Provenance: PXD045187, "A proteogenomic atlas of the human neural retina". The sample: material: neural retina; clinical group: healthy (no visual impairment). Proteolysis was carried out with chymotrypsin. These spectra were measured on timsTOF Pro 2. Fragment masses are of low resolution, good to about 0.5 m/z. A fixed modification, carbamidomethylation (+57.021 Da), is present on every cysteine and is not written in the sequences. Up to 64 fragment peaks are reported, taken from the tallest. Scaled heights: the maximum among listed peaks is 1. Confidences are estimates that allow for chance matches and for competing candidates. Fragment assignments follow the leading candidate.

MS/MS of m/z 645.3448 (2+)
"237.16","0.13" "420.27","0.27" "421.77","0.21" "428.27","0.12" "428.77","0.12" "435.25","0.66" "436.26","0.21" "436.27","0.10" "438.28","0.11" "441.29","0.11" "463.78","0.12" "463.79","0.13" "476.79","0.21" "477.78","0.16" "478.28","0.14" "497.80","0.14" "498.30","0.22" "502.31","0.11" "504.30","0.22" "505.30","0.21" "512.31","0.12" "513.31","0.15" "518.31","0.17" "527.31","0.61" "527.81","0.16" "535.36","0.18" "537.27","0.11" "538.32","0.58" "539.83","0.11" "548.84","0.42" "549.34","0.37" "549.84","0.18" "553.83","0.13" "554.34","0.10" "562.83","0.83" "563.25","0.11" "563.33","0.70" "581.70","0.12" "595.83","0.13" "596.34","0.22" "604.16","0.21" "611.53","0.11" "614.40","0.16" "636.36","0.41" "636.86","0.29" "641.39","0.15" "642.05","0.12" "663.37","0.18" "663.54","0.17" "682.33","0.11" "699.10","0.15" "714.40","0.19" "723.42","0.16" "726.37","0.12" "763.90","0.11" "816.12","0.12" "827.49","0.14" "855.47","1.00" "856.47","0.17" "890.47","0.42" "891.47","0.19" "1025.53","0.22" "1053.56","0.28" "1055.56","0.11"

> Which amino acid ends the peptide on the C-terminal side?
F, that is, phenylalanine.

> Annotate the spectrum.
{"237.16": "y(2)", "435.25": "y(4)", "436.26": "y(4) 13C", "527.31": "b(10)++", "538.32": "y(10)++", "562.83": "b(11)++", "595.83": "y(11)++", "636.36": "p-H2O++", "855.47": "b(8)", "856.47": "b(8) 13C", "890.47": "y(8)", "891.47": "y(8) 13C", "1053.56": "b(10)"}

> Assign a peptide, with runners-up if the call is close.
VDGKGRELPTAF - very high

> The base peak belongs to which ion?
That's b(8) at m/z 855.47, in other words the first 8 residues (VDGKGREL), charge 1+.

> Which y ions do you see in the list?
y2, y4, y8, y10 and y11.